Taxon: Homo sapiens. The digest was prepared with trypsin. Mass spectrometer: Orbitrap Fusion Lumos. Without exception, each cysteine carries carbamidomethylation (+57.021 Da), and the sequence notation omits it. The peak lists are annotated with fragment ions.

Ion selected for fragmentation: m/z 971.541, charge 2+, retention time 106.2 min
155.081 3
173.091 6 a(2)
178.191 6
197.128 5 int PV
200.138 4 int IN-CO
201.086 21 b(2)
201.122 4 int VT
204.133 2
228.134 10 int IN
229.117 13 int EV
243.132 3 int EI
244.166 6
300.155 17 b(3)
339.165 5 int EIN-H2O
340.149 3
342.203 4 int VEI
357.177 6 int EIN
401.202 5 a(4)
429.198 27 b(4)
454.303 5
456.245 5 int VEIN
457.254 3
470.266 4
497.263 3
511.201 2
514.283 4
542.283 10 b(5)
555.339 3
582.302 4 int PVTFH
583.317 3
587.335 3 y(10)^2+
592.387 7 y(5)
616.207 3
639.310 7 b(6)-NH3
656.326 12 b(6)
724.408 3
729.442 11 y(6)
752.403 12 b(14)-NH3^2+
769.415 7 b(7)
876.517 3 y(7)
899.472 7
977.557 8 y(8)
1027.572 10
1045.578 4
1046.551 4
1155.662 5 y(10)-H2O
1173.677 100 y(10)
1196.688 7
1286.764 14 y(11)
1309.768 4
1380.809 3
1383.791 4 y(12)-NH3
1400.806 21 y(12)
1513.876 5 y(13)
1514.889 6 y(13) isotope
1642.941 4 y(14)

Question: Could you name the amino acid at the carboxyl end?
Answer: Lysine [K].

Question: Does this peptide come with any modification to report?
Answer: No, none.

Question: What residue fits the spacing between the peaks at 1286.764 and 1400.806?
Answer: Here the gap is 114.042, a match for asparagine (N) with its residue mass of 114.043.

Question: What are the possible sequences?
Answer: AEVEINIPVTFHGLFKK
Match confidence: 99%
Probably mixed in: GTDECAIESIAVAATPIPK (2+), giving 244.166: y(2); 454.303: y(4); 1196.688: y(12); 1309.768: y(13); 1380.809: y(14)